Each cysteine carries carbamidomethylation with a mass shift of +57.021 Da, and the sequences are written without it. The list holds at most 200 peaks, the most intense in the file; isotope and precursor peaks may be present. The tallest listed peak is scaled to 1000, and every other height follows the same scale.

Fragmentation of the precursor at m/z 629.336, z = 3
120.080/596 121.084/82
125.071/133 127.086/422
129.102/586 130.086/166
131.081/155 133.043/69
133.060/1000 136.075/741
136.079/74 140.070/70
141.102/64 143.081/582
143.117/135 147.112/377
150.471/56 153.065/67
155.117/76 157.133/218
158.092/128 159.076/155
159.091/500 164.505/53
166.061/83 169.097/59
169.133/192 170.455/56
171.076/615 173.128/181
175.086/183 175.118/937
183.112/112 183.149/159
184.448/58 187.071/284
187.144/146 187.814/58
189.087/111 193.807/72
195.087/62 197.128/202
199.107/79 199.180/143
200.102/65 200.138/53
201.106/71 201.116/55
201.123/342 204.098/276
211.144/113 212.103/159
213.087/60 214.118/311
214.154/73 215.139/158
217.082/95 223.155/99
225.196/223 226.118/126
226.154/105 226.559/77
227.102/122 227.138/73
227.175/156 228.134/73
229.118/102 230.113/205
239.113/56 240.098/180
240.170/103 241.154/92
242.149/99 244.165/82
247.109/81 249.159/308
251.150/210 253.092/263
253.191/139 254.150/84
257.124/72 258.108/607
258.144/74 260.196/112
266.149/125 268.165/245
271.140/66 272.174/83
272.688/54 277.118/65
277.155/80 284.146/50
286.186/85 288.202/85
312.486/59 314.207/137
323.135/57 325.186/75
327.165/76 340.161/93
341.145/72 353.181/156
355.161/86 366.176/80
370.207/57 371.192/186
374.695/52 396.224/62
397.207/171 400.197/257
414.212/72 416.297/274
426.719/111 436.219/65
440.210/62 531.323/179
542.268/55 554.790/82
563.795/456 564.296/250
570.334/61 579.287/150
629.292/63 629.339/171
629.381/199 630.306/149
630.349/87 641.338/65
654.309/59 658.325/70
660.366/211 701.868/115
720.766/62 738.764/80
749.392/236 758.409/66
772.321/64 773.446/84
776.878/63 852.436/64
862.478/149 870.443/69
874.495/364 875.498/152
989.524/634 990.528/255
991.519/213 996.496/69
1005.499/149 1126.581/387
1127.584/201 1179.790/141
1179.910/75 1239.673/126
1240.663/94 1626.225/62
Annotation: 175.118 (y1 +R), 416.297 (y3 +IK), 531.323 (y4 +D), 660.366 (y5 +E), 773.446 (y6 +L), 874.495 (y7 +T), 989.524 (y8 +D), 1126.581 (y9 +H), 563.795 (y9^2+), 1239.673 (y10 +L), 701.868 (y11^2+ +Y), 758.409 (y12^2+ +L), 171.076 (b2 +(+26)-SG), 258.108 (b3 +S), 371.192 (b4 +L), 158.092 (y1-17), 286.186 (y2-17), 200.138 (y3-17^2+), 554.790 (y9-18^2+), 153.065 (b2-18), 240.098 (b3-18), 353.181 (b4-18), 143.081 (a2), 230.113 (a3), 629.339 (p^3+), 258.144 (GSL internal), 314.207 (SLL internal), 366.176 (LHD internal), 414.212 (YLH internal), 136.075 (immonium Y), 564.296 (y9^2+ isotope), 875.498 (y7 isotope), 990.528 (y8 isotope), 1127.584 (y9 isotope)
Candidates: {"(+26)-SGSLLYLHDTLEDIKR": "highly likely, 85%"}
Modifications: an acetaldehyde adduct on the N-terminus | Calculated mass: 1884.9945 Da | Bond coverage: 13 of 15 | Protein: Deubiquitinating protein VCPIP1 (VCPIP1, Q96JH7) | Protein's organism: Homo sapiens | Measured neutral mass: 1884.986 Da

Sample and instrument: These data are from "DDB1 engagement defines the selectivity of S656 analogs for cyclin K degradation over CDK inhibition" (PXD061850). In terms of species, the sample is from Homo sapiens. Sample conditions: strain: OCI-AML5; material: cells. Digest: trypsin. The spectra come from Q Exactive HF, and fragmentation was by HCD.